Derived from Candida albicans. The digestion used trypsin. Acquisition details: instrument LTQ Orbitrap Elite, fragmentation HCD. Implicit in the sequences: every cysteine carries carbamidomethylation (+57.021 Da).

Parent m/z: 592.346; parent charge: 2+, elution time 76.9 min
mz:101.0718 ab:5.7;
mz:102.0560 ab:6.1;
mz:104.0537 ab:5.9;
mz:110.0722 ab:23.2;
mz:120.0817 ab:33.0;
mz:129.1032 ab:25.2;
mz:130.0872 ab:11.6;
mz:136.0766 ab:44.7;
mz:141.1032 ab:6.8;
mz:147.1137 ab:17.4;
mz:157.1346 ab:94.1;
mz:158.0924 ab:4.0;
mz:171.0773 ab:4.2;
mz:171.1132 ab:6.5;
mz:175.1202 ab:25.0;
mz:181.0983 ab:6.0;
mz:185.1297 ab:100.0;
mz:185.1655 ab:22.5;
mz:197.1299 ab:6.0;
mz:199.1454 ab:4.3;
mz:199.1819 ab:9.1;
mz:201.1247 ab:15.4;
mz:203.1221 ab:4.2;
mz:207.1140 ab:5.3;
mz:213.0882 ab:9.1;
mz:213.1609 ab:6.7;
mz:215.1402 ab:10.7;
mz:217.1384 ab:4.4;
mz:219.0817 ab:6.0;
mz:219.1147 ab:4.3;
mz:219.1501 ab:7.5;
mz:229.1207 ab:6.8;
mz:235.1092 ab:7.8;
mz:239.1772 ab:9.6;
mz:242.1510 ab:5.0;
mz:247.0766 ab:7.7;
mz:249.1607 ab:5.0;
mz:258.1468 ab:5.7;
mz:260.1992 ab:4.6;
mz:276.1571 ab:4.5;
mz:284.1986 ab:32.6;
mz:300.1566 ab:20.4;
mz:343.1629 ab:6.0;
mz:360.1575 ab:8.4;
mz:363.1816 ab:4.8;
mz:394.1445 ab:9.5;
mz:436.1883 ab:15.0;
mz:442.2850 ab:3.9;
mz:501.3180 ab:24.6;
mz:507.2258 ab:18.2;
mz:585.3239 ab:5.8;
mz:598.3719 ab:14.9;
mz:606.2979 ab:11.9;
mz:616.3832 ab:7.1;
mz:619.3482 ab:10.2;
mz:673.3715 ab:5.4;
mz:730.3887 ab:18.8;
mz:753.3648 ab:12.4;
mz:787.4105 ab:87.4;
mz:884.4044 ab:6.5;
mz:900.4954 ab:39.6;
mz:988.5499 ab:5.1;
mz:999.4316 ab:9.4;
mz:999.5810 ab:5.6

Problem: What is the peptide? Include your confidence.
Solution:
#1 ALVIGGGDGGVLR (99%)

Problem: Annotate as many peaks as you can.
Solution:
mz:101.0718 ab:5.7 unassigned;
mz:102.0560 ab:6.1 unassigned;
mz:104.0537 ab:5.9 unassigned;
mz:110.0722 ab:23.2 unassigned;
mz:120.0817 ab:33.0 unassigned;
mz:129.1032 ab:25.2 unassigned;
mz:130.0872 ab:11.6 unassigned;
mz:136.0766 ab:44.7 unassigned;
mz:141.1032 ab:6.8 unassigned;
mz:147.1137 ab:17.4 unassigned;
mz:157.1346 ab:94.1 a2;
mz:158.0924 ab:4.0 y1-NH3;
mz:171.0773 ab:4.2 unassigned;
mz:171.1132 ab:6.5 internal IG;
mz:175.1202 ab:25.0 y1;
mz:181.0983 ab:6.0 unassigned;
mz:185.1297 ab:100.0 b2;
mz:185.1655 ab:22.5 internal LV-CO;
mz:197.1299 ab:6.0 unassigned;
mz:199.1454 ab:4.3 unassigned;
mz:199.1819 ab:9.1 unassigned;
mz:201.1247 ab:15.4 unassigned;
mz:203.1221 ab:4.2 unassigned;
mz:207.1140 ab:5.3 unassigned;
mz:213.0882 ab:9.1 unassigned;
mz:213.1609 ab:6.7 internal LV;
mz:215.1402 ab:10.7 unassigned;
mz:217.1384 ab:4.4 unassigned;
mz:219.0817 ab:6.0 unassigned;
mz:219.1147 ab:4.3 unassigned;
mz:219.1501 ab:7.5 unassigned;
mz:229.1207 ab:6.8 unassigned;
mz:235.1092 ab:7.8 unassigned;
mz:239.1772 ab:9.6 unassigned;
mz:242.1510 ab:5.0 unassigned;
mz:247.0766 ab:7.7 unassigned;
mz:249.1607 ab:5.0 unassigned;
mz:258.1468 ab:5.7 unassigned;
mz:260.1992 ab:4.6 unassigned;
mz:276.1571 ab:4.5 unassigned;
mz:284.1986 ab:32.6 b3;
mz:300.1566 ab:20.4 unassigned;
mz:343.1629 ab:6.0 unassigned;
mz:360.1575 ab:8.4 unassigned;
mz:363.1816 ab:4.8 unassigned;
mz:394.1445 ab:9.5 unassigned;
mz:436.1883 ab:15.0 unassigned;
mz:442.2850 ab:3.9 unassigned;
mz:501.3180 ab:24.6 y5;
mz:507.2258 ab:18.2 unassigned;
mz:585.3239 ab:5.8 unassigned;
mz:598.3719 ab:14.9 unassigned;
mz:606.2979 ab:11.9 unassigned;
mz:616.3832 ab:7.1 unassigned;
mz:619.3482 ab:10.2 unassigned;
mz:673.3715 ab:5.4 y7;
mz:730.3887 ab:18.8 y8;
mz:753.3648 ab:12.4 unassigned;
mz:787.4105 ab:87.4 y9;
mz:884.4044 ab:6.5 unassigned;
mz:900.4954 ab:39.6 y10;
mz:988.5499 ab:5.1 unassigned;
mz:999.4316 ab:9.4 unassigned;
mz:999.5810 ab:5.6 unassigned
Further peaks fit a co-eluting peptide: AIDMFVACEK, 2+, precursor 592.28. Ions: y1 147.1137, y2 276.1571, b3 300.1566, y3 436.1883, y4 507.2258, y5 606.2979, y6 753.3648, y7 884.4044, y8 999.4316